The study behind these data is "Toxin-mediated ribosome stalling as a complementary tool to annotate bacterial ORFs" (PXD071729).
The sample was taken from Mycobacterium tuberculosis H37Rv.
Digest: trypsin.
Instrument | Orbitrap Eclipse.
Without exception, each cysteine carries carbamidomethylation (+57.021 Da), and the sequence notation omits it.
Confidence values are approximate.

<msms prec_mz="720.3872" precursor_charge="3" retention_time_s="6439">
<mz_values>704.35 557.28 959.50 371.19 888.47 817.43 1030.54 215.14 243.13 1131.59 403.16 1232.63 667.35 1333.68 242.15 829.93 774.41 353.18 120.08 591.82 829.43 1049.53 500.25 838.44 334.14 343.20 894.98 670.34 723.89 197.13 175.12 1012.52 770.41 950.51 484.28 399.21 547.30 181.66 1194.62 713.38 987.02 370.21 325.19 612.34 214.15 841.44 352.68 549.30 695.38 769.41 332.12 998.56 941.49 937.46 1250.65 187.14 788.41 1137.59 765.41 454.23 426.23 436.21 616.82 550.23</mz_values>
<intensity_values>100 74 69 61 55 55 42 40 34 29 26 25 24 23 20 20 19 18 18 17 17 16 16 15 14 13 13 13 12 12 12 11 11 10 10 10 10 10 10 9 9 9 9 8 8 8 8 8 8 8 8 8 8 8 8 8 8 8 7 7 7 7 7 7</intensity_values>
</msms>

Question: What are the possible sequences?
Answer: LEQLQTLTTTAAALFGTSHR - 0.99

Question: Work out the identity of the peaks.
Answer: 704.35 is y6; 557.28 is y5; 959.50 is y9; 371.19 is b3; 888.47 is y8; 817.43 is y7; 1030.54 is y10; 215.14 is a2; 243.13 is b2; 1131.59 is y11; 1232.63 is y12; 667.35 is y13 2+; 1333.68 is y13; 242.15 is int. QL; 829.93 is y16-NH3 2+; 774.41 is y15 2+; 353.18 is b3-H2O; 120.08 is immonium F; 829.43 is y16-H2O 2+; 500.25 is y4; 838.44 is y16 2+; 343.20 is a3; 894.98 is y17 2+; 723.89 is y14 2+; 175.12 is y1; 484.28 is b4; 399.21 is y3; 713.38 is b6; 370.21 is int. QLQ; 612.34 is b5; 214.15 is int. QL-CO; 352.68 is y6 2+; 941.49 is y9-H2O; 765.41 is y15-H2O 2+; 616.82 is y12 2+

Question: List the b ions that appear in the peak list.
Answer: b2, b3, b4, b5 and b6.

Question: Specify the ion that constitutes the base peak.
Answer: m/z 704.35 is labelled y6, which refers to the last 6 residues (FGTSHR), charge 1+.